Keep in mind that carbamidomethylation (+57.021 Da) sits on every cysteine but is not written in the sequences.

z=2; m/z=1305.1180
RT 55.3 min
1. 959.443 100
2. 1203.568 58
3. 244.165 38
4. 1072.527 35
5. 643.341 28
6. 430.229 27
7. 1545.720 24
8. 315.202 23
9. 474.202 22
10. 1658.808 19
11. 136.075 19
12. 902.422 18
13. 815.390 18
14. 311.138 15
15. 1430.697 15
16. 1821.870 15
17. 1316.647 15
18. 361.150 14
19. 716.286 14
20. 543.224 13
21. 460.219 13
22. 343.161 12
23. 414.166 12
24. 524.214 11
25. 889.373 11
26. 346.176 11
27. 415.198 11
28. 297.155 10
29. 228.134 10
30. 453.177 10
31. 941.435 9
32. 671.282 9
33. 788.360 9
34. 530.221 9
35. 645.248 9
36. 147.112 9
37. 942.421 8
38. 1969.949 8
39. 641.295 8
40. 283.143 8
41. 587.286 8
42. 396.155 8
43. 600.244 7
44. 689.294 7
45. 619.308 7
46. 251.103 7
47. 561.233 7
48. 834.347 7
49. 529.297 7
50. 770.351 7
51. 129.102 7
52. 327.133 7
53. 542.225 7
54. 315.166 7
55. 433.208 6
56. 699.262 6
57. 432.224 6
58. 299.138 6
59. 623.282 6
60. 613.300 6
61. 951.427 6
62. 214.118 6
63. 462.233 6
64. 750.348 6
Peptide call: GAVSYYFYLDNIMIGSGDNVDAPK (very strong)
Mods: none
Formula: C118H173N27O38S
Matched intensity: 78%
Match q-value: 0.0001
Assigned peaks:
- y10, 959.443
- y12, 1203.568
- y2, 244.165
- y11, 1072.527
- y6, 643.341
- y4, 430.229
- y15, 1545.720
- y3, 315.202
- internal YYF, 474.202
- y16, 1658.808
- imm(Y), 136.075
- y9, 902.422
- y8, 815.390
- internal YF, 311.138
- y14, 1430.697
- y17, 1821.870
- y13, 1316.647
- b5-H2O, 460.219
- internal LDN, 343.161
- internal SYY, 414.166
- b4-H2O, 297.155
- b3, 228.134
- y10-H2O, 941.435
- b7, 788.360
- y1, 147.112
- y10-NH3, 942.421
- b6, 641.295
- internal YF-CO, 283.143
- internal YFYL, 587.286
- internal SYY-H2O, 396.155
- internal SY, 251.103
- internal SYYF, 561.233
- y5, 529.297
- b7-H2O, 770.351
- y1-H2O, 129.102
- internal YY, 327.133
- b4, 315.166
- internal YY-CO, 299.138
- b6-H2O, 623.282
- a6, 613.300
- b8, 951.427
- internal NV, 214.118

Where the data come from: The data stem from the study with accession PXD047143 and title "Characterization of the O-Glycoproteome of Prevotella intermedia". Species of origin: Prevotella intermedia ATCC 25611 = DSM 20706. Sample details: strain: ATCC 25611. Digested with trypsin. The measurements were made on Orbitrap Fusion Lumos.